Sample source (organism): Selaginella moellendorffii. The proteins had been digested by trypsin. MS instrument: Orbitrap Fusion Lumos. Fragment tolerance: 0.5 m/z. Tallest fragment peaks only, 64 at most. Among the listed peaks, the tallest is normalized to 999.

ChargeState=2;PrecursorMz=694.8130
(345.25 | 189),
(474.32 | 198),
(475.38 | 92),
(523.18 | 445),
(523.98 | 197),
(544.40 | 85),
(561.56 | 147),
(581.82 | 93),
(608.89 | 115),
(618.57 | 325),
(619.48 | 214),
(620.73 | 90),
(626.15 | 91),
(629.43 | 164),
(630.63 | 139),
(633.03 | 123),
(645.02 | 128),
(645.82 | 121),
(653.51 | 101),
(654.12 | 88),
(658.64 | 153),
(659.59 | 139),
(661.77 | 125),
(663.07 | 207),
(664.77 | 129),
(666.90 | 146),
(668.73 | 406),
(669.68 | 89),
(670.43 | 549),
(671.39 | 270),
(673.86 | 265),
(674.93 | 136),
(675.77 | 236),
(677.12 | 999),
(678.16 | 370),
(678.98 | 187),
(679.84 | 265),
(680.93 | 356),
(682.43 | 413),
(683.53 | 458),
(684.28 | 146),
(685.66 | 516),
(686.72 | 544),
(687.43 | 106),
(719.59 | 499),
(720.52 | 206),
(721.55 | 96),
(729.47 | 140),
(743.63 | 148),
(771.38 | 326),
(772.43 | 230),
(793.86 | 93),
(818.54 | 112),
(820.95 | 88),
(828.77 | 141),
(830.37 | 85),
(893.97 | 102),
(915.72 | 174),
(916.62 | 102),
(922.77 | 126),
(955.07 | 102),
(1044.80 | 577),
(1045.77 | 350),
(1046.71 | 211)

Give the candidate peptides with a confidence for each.
DGGDPEVTGSPTEK, 0.99

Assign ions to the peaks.
* 345.25 = b4
* 474.32 = y4
* 523.18 = y10^2
* 544.40 = y5-17
* 561.56 = y5
* 618.57 = y6
* 670.43 = b7
* 671.39 = b7 iso1
* 685.66 = p-18^2
* 719.59 = y7
* 720.52 = y7 iso1
* 771.38 = b8
* 818.54 = y8
* 915.72 = b10
* 916.62 = b10 iso1
* 1044.80 = y10
* 1045.77 = y10 iso1

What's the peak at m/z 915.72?
At m/z 915.72 the ion is b10, which denotes the first 10 residues (DGGDPEVTGS), charge 1+.